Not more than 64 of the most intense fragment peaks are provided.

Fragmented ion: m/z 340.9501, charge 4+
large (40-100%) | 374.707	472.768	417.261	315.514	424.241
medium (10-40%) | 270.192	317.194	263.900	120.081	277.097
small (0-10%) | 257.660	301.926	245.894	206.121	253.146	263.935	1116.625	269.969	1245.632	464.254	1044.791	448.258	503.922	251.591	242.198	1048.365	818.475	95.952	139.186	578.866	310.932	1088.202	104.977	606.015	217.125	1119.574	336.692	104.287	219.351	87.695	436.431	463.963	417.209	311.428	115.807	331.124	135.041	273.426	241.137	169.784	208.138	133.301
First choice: RIFPVDKSRSR
Confidence: very high
Modified residues: none | Formula: C59H101N21O16 | Monoisotopic mass: 1359.7735 Da | Precursor error: -1.6 ppm | Precursor neutral mass: 1359.771 Da | Residues whose order the peaks leave open: S8-R11
Marked peaks: 120.081 Imm-F, 242.198 a2, 253.146 y4 2+, 257.660 b4 2+, 270.192 b2, 301.926 y10 4+, 315.514 y8 3+, 317.194 y5 2+, 336.692 precursor-NH3 4+, 374.707 y6 2+, 417.261 b3, 424.241 y7 2+, 464.254 y8-NH3 2+, 472.768 y8 2+

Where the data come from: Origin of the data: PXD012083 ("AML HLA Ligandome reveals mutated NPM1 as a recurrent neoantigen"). Sample origin: Homo sapiens. Recorded for this sample: material: peripheral blood mononuclear cells; clinical group: acute myeloid leukemia; extract: HLA-bound peptides (immunoprecipitation). Sample preparation did not include digestion with a protease. Note that fragmentation was by CID.